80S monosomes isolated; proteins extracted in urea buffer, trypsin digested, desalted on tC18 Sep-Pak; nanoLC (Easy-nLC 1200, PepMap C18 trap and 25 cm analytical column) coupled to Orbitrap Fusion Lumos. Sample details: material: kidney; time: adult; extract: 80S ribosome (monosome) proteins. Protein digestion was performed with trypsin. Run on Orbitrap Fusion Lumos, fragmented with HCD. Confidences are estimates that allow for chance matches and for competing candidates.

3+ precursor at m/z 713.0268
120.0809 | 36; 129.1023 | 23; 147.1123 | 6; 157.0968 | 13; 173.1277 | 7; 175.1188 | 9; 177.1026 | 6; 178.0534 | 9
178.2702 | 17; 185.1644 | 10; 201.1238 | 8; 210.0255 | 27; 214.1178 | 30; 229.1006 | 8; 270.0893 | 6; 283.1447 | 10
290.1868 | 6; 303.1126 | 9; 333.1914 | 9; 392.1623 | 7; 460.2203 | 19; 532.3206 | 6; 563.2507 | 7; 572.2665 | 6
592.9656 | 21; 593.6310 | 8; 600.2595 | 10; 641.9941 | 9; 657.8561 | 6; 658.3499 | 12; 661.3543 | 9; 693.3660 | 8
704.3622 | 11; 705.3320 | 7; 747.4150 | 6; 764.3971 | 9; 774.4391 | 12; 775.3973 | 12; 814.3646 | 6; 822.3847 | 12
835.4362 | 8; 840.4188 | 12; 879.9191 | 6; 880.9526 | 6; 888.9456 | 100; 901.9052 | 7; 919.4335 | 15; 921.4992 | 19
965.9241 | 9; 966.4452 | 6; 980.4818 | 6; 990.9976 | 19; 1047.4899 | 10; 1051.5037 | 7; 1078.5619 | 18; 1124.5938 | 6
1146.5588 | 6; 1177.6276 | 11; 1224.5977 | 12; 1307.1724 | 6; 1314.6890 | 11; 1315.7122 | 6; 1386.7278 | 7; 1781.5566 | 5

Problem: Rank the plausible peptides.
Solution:
1. (carb)-LGFPMYAHVDKANFTVQR | 85%

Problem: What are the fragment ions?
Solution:
y_1: 175.1188
y_6: 764.3971
y_7: 835.4362
y_9: 1078.5619
y_10: 1177.6276
y_11: 1314.6890
y_12 2+: 693.3660
y_14 2+: 840.4188
y_15 2+: 888.9456
y_15 3+: 592.9656
y_17 2+: 990.9976
b_1: 157.0968
b_2: 214.1178
a_1: 129.1023
a_3: 333.1914
int TV-CO: 173.1277
int TV: 201.1238
int PM: 229.1006
int PMY: 392.1623
int PMYAH: 600.2595
Imm-F: 120.0809